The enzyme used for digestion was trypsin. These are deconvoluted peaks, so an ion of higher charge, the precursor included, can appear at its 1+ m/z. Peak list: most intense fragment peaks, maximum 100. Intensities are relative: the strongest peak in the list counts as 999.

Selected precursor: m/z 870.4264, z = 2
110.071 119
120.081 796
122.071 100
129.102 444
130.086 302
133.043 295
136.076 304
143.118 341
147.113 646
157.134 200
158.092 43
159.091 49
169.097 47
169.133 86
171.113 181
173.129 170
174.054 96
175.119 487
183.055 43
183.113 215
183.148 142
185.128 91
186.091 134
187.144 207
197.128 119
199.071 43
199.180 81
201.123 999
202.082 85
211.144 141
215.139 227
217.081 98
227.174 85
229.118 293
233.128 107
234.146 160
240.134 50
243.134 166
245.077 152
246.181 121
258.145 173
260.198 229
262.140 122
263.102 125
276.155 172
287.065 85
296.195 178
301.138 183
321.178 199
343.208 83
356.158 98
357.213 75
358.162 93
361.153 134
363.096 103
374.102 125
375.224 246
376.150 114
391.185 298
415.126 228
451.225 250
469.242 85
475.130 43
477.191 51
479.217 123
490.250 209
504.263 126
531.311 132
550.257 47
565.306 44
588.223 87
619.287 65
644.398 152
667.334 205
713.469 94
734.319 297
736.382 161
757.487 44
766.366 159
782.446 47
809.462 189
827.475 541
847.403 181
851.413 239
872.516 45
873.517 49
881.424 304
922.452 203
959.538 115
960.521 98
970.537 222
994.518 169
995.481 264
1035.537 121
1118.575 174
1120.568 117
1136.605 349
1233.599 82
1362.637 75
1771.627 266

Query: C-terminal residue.
K, that is, lysine.

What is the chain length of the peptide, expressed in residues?
15 residues long.

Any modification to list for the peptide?
Affirmative: oxidation on M6.

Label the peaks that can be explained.
F immonium (120.081), y1-H2O (129.102), y1-NH3 (130.086), y1 (147.113), a2 (173.129), b2-H2O (183.113), b2 (201.123), y2 (246.181), b3-H2O (296.195), y3-H2O (357.213), int IED (358.162), y3 (375.224), int DM(+15.99)L (376.150), y4 (490.250), y6 (736.382), y7 (851.413), y8 (922.452), y9 (1035.537), y10-CH4SO (1118.575), y11-CH4SO (1233.599), y12-CH4SO (1362.637)

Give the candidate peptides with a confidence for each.
* VTIEDM(+15.99)LADFVDEVK - 99%